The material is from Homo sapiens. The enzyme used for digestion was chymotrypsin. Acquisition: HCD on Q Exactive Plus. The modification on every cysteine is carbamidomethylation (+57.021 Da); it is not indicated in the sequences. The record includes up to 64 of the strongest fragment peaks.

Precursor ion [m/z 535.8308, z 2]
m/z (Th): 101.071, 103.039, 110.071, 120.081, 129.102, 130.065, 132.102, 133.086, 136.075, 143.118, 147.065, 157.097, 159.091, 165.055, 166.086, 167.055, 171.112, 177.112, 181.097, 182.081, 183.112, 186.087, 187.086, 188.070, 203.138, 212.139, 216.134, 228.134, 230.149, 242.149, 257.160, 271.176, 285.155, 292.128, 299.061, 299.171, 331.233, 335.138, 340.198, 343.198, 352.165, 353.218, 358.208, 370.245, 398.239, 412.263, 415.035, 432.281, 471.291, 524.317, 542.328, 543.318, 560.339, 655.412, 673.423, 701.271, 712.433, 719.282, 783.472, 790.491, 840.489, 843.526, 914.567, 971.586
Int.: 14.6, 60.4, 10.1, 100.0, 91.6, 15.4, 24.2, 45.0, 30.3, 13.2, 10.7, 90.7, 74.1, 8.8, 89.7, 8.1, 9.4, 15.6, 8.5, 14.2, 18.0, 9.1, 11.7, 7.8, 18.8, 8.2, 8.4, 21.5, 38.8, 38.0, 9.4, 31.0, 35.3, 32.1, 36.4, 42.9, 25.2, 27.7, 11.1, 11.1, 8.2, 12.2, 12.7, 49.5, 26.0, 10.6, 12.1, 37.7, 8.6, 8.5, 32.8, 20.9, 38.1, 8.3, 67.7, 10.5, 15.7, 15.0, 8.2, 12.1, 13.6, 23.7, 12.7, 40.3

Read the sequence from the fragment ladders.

For precursor m/z 535.8308 and charge 2+: neutral mass 1069.647 Da.

The y ladder begins at 19.018 (water plus a proton) and is read from the C-terminus:
y1 132.102: +113.084 = L/I
y2 203.138: +71.036 = A
y3 331.233: +128.095 = K
y4 432.281: +101.048 = T
y5 560.339: +128.058 = Q
y6 673.423: +113.084 = L/I
y8 843.526: +170.103 = a gap that fits A + V, or G + L/I (order open)
y9 914.567: +71.041 = A
y10 971.586: +57.019 = G
Mass difference, last y ion to MH+: 99.07 = V

b series, reading in from the N-terminus, initial value a proton (1.007):
b? 157.097: +156.090 = a gap that fits R, or G + V (order open)
b? 228.134: +71.037 = A
b? 285.155: +57.021 = G
b? 398.239: +113.084 = L/I

The peptide assignment is VGAGIIQTKAL, for which the calculated mass is 1069.650 Da. Caveat: nothing in these steps tells L from I.

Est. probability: 99%
Fragment assignments:
m/z 101.07: immonium Q
m/z 129.10: a2
m/z 132.10: y1
m/z 157.10: b2
m/z 186.09: internal GAG
m/z 203.14: y2
m/z 228.13: b3
m/z 242.15: internal AGI
m/z 257.16: a4
m/z 285.16: b4
m/z 299.17: internal GAGI
m/z 331.23: y3
m/z 340.20: internal QTK-H2O
m/z 343.20: internal IQT
m/z 358.21: internal QTK
m/z 370.25: a5
m/z 398.24: b5
m/z 432.28: y4
m/z 471.29: internal IQTK
m/z 542.33: y5-H2O
m/z 543.32: y5-NH3
m/z 560.34: y5
m/z 655.41: y6-H2O
m/z 673.42: y6
m/z 843.53: y8
m/z 914.57: y9
m/z 971.59: y10